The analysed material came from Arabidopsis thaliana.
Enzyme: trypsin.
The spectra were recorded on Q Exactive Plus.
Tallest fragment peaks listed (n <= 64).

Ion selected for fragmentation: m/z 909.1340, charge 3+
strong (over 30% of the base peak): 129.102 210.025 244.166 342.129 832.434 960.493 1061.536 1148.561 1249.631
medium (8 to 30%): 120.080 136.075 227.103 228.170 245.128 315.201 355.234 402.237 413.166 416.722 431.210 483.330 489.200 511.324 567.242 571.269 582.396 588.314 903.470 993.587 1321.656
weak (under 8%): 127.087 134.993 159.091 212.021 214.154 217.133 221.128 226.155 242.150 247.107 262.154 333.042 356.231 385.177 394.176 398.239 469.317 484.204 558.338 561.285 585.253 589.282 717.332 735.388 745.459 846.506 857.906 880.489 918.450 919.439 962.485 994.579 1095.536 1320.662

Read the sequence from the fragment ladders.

The precursor at m/z 909.1340 with charge 3+ has a neutral mass of 2724.380 Da.

The y ions, taken from the C-terminus, build up from water plus a proton (19.018):
y2 244.166: +225.148 = possibly K + P (order not shown)
y3 315.201: +71.035 = A
y4 402.237: +87.036 = S
y5 588.314: +186.077 = W
y6 735.388: +147.074 = F
y7 832.434: +97.046 = P
y8 903.470: +71.036 = A
y9 960.493: +57.023 = G
y10 1061.536: +101.043 = T
y11 1148.561: +87.025 = S
y13 1320.662: +172.101 = possibly A + T (order not shown)
How far from the last y ion to MH+? 1404.73 = a stretch that the mass alone does not identify

With a proton (1.007) as the starting point, the b ladder from the N-terminus reads:
b2 228.170: +227.163 = possibly K + V (order not shown)
b3 356.231: +128.061 = Q
b4 469.317: +113.086 = L/I
b5 582.396: +113.079 = L/I
b6 745.459: +163.063 = Y
b7 846.506: +101.047 = T
b8 993.587: +147.081 = F

Joining the ladders at b 993.587 and y 1320.662: 412.15 = a stretch that the mass alone does not identify

These steps get as far as [227.163 Da]QLLYTF[412.15 Da][172.101 Da]STGAPFWSA[225.148 Da], leaving the gaps open. L stands for leucine or isoleucine, which have the same mass.

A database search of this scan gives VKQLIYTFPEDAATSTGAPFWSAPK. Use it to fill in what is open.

- VK: calculated 227.163, observed 227.163
- PEDA: calculated 412.159, observed 412.15
- AT: calculated 172.085, observed 172.101
- PK: calculated 225.148, observed 225.148
The whole peptide comes to 2724.380 Da, against 2724.380 measured.

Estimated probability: 99%
Peaks accounted for: {"244.17": "y2", "315.20": "y3", "402.24": "y4", "588.31": "y5", "735.39": "y6", "832.43": "y7", "416.72": "y7++", "903.47": "y8", "960.49": "y9", "1061.54": "y10", "1148.56": "y11", "1249.63": "y12", "1320.66": "y13", "228.17": "b2", "356.23": "b3", "469.32": "b4", "582.40": "b5", "745.46": "b6", "846.51": "b7", "993.59": "b8", "129.10": "y1-H2O", "857.91": "y17-H2O++", "226.16": "b4-H2O++", "214.15": "internal QL-CO", "217.13": "internal FP-CO", "227.10": "internal PE", "242.15": "internal QL", "245.13": "internal FP", "342.13": "internal PED", "355.23": "internal QLI", "413.17": "internal PEDA", "431.21": "internal PFW", "483.33": "internal KQLI", "484.20": "internal PEDAA", "489.20": "internal FPED", "585.25": "internal PEDAAT", "120.08": "Imm-F", "136.08": "Imm-Y", "159.09": "Imm-W"}